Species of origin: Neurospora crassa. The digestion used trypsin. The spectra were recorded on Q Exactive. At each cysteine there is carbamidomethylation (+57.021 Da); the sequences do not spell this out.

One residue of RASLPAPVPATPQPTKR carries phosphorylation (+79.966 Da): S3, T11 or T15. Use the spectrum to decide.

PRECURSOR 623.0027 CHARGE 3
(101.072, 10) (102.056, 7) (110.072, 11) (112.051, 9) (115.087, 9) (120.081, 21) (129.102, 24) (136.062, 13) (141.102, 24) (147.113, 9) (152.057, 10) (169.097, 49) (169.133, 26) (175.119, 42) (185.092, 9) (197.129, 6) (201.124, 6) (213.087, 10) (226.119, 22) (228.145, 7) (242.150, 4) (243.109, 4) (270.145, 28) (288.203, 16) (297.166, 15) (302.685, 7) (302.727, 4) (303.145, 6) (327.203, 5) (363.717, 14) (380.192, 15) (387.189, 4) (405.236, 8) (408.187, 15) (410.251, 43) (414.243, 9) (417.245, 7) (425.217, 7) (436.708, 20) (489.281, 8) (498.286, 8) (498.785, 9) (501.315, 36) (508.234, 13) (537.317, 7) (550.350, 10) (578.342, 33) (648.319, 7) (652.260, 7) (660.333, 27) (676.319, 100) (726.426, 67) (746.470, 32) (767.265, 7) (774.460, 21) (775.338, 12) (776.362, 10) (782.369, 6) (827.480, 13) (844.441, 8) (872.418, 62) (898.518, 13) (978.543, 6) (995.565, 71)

RAS(ph)LPAPVPATPQPTKR, modified at S3. It is S3, and not T11, that fits b6 at 676.319, y7 at 827.480 and y9 at 995.565. Ion evidence (b6 at 676.319, y6 at 726.426 and y9 at 995.565) fits S3, not T15.

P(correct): 0.99
Peak assignments: y1 = 175.119; y4 = 501.315; y6 = 726.426; y6 2+ = 363.717; y7 = 827.480; y7 2+ = 414.243; y8 = 898.518; y9 = 995.565; y9 2+ = 498.286; b2 = 228.145; b4 = 508.234; b5 2+ = 303.145; b6 = 676.319; b7 2+ = 387.189; y7-H2O 2+ = 405.236; y9-NH3 = 978.543; y9-H2O 2+ = 489.281; b3-H3PO4 = 297.166; b4-H3PO4 = 410.251; b6-H3PO4 = 578.342; b8-H3PO4 = 774.460; internal PA-CO = 141.102; internal PA = 169.097; internal PV-CO = 169.133; internal PV = 197.129; internal PQ = 226.119; internal PAT = 270.145; internal PTK = 327.203; Q immonium = 101.072; y9 2+ 13C = 498.785